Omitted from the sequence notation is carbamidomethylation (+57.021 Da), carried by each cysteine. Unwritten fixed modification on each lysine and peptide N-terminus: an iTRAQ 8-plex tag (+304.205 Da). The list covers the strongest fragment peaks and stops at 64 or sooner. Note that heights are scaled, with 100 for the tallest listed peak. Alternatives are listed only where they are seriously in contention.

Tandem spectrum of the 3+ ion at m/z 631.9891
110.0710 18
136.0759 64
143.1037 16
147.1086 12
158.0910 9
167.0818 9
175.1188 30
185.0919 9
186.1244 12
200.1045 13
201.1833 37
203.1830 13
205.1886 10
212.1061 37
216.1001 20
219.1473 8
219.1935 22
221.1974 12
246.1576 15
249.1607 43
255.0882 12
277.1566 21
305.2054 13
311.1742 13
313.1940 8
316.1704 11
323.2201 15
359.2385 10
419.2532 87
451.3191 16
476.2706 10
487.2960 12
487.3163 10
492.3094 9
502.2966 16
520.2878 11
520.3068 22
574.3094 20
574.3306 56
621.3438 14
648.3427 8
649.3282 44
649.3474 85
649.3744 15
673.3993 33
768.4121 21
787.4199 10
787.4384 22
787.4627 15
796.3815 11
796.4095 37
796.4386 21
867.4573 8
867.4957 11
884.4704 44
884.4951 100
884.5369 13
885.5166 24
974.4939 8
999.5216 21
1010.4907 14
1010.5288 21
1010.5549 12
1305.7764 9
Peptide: NTEFVDPNVSQLAR (near certain)
Molecular formula: C75[13C]7H132N23[15N]O27 | Precursor error: -23.4 ppm | Cleavages seen: 13 of 13 | Neutral mass: 1892.945 Da
Explained peaks: y1 = 175.12, y2 = 246.16, y3 = 359.24, y4 = 487.30, y5 = 574.33, y6 = 673.40, y7 = 787.44, y8 = 884.50, y9 = 999.52, b1 = 419.25, b2 = 520.31, b3 = 649.35, b4 = 796.41, b6 = 1010.49, y1-NH3 = 158.09, y8-NH3 = 867.46, b2-H2O = 502.30, a2 = 492.31, a3 = 621.34, a4 = 768.41, int(PN) = 212.11, int(SQ) = 216.10, int(PNV) = 311.17

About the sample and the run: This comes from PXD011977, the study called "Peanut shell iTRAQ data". This sample is of Arachis hypogaea origin. Conditions of this sample: run type: fraction series; material: shell; extract: high-pH reversed-phase peptide fraction; itraq channels: mixed treatment conditions. Peptides were generated by digestion with trypsin. Acquisition instrument: TripleTOF 5600.